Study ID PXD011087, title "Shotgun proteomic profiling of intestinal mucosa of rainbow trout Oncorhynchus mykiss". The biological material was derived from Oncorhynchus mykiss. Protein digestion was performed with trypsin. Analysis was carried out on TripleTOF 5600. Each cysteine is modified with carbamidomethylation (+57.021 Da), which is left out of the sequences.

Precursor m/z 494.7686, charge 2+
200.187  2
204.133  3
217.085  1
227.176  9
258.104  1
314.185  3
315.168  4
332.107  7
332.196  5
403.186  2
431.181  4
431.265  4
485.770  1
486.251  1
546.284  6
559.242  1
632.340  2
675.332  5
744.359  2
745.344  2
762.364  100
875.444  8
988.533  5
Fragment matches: 204.13 is y2+, 332.20 is y3+, 431.27 is y4+, 546.28 is y5+, 675.33 is y6+, 762.36 is y7+, 875.44 is y8+, 227.18 is b2+, 314.19 is y3-H2O+, 315.17 is y3-NH3+, 744.36 is y7-H2O+, 745.34 is y7-NH3+, 485.77 is precursor-H2O++, 486.25 is precursor-NH3++, 988.53 is precursor+, 332.11 is int(SED), 431.18 is int(SEDV)
Sequence: LISEDVQGK
Chance of being right: 0.99
Molecular formula: C42H73N11O16
Calculated monoisotopic mass: 987.5237 Da
Explained intensity: 95%
From protein: Small ribosomal subunit protein eS1 (LOC110534513, A0A060Y7C6)
Location: 86-94
Precursor neutral mass: 987.523 Da
Order taken from the database: G8-K9